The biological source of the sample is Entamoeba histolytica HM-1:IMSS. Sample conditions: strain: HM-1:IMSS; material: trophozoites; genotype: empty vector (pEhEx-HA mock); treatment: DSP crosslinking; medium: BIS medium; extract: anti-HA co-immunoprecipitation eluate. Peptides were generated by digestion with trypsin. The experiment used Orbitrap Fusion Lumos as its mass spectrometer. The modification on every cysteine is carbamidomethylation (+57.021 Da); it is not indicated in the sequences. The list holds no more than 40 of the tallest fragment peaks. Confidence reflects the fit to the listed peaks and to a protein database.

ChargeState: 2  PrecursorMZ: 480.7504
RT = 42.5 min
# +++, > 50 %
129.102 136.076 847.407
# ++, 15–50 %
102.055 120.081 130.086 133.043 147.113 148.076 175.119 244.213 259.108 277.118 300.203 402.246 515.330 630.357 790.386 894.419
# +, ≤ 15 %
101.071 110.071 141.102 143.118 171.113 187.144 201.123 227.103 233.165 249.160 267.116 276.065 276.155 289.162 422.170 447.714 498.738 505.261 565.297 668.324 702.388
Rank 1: LGCDIINR
Probability: 99%
Modified residues: only the fixed ones; Mass error: +0.4 ppm; Matched intensity: 29%; Bonds covered: 7 of 7; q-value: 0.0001; Precursor neutral mass: 959.486 Da; Order not fixed by the main ion series: none
Assignments: 133.043: immonium C(cam) | 143.118: a(2) | 171.113: b(2) | 175.119: y(1) | 289.162: y(2) | 402.246: y(3) | 515.330: y(4) | 630.357: y(5) | 790.386: y(6) | 847.407: y(7)